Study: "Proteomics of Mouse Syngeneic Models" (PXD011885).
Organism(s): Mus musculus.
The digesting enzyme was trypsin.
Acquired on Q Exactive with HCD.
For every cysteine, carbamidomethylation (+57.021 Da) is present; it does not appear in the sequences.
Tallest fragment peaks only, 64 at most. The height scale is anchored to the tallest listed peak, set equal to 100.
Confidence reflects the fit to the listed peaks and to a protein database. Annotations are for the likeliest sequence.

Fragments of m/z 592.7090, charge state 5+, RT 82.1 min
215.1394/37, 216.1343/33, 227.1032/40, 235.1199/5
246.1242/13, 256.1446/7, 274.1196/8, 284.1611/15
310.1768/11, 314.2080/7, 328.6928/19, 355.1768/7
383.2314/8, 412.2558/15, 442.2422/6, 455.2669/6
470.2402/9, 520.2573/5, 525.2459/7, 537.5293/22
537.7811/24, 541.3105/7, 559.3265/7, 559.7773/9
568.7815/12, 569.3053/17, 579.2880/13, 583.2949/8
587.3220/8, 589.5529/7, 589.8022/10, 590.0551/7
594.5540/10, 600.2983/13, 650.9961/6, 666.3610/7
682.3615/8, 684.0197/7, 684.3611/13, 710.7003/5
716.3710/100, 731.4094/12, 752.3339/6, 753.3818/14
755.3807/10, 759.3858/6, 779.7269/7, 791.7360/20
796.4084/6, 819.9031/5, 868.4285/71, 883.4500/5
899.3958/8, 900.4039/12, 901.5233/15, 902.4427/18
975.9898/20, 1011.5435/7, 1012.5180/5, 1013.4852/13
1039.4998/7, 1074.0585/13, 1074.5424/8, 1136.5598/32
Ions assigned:
310.1768: y2 +YK
583.2949: y4 +LC
682.3615: y5 +V
902.4427: y7 +GY
1039.4998: y8 +H
520.2573: y8²⁺
1136.5598: y9 +P
568.7815: y9²⁺
755.3807: y13²⁺
819.9031: y14²⁺ +E
868.4285: y15²⁺ +P
579.2880: y15³⁺
975.9898: y17²⁺ +SK
650.9961: y17³⁺
684.0197: y18³⁺ +V
1074.0585: y19²⁺ +P
716.3710: y19³⁺
759.3858: y20³⁺ +E
791.7360: y21³⁺ +P
215.1394: b2 +TL
314.2080: b3 +V
587.3220: b5 +SW
383.2314: b4-H2O
569.3053: b5-H2O
666.3610: b6-H2O
796.4084: b15-NH3²⁺
559.3265: a5
216.1343: int(SK)
227.1032: int(PE)
235.1199: int(PH)
246.1242: int(SW-CO)
274.1196: int(SW)
284.1611: int(PVS)
412.2558: int(PVSK)
470.2402: int(VSWP)
600.2983: int(PESASK)
Hits:
- TLVSWPEPVSKPESASKPHGYVLCYK | 0.99
Modified residues: only the fixed ones; Formula: C136H207N33O39S; Intensity explained: 69%; Cleavages seen: 16 of 25; Precursor neutral mass: 2958.509 Da; Residues the ladder does not order: T1-L2, S4-W5, S10-K11, S14-K17, G20-Y21, L23-C24, Y25-K26